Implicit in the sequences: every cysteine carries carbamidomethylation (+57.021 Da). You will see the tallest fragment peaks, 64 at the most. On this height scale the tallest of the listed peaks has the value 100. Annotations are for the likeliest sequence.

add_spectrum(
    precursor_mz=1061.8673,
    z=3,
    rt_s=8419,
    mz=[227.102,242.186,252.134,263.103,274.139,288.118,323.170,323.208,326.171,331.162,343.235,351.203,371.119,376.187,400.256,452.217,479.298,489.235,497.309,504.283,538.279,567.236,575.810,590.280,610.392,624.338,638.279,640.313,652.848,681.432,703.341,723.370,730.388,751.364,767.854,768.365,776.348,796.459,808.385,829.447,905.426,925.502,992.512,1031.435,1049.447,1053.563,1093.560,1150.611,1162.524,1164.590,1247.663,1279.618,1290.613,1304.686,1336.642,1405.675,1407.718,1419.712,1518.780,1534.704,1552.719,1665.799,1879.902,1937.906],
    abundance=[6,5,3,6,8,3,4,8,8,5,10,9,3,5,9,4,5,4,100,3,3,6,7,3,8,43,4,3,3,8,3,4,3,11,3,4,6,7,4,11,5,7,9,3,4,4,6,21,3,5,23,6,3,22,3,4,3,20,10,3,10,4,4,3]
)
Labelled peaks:
m/z 343.235: y3 +PVK
m/z 400.256: y4 +G
m/z 497.309: y5 +P
m/z 610.392: y6 +L
m/z 681.432: y7 +A
m/z 796.459: y8 +D
m/z 925.502: y9 +E
m/z 1053.563: y10 +Q
m/z 1150.611: y11 +P
m/z 575.810: y11²⁺
m/z 1247.663: y12 +P
m/z 624.338: y12²⁺
m/z 1304.686: y13 +G
m/z 652.848: y13²⁺
m/z 1419.712: y14 +D
m/z 1518.780: y15 +V
m/z 263.103: b2 +FD
m/z 376.187: b3 +L
m/z 504.283: b4 +K
m/z 829.447: b7 +PEV
m/z 992.512: b8 +Y
m/z 1093.560: b9 +T
m/z 1164.590: b10 +A
m/z 1279.618: b11 +D
m/z 640.313: b11²⁺
m/z 1336.642: b12 +G
m/z 1552.719: b14 +SE
m/z 1665.799: b15 +I
m/z 1879.902: b17 +VD
m/z 538.279: b9-H2O²⁺
m/z 1405.675: b13-H2O
m/z 703.341: b13-H2O²⁺
m/z 1534.704: b14-H2O
m/z 767.854: b14-H2O²⁺
m/z 227.102: int. PE
m/z 242.186: int. LK
m/z 252.134: int. GPP
m/z 288.118: int. TAD
m/z 323.170: int. PPQ
m/z 326.171: int. PEV
m/z 351.203: int. PGPV
m/z 452.217: int. PPQE
m/z 489.235: int. PEVY
m/z 590.280: int. PEVYT
m/z 638.279: int. PPQEDA
Possible identities:
#1 FDLKPEVYTADGSEIVDGPPQEDALPGPVK (confidence 99%)
Formula: C143H219N33O49
Share of listed intensity explained: 83%
Bonds covered: 23 of 29
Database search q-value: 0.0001
Protein match: Protein kinase domain-containing protein (kin-36, A0A1I6CMA1)
Protein positions: 279-308

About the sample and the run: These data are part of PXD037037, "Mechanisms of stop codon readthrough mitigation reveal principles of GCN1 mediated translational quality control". Organisms in this study: Caenorhabditis elegans and Homo sapiens. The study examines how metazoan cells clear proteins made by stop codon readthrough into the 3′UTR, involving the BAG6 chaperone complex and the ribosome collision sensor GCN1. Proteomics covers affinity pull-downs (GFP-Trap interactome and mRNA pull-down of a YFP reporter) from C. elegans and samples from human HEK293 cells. Proteins were cut into peptides with trypsin. Recorded with HCD fragmentation (instrument: Q Exactive HF).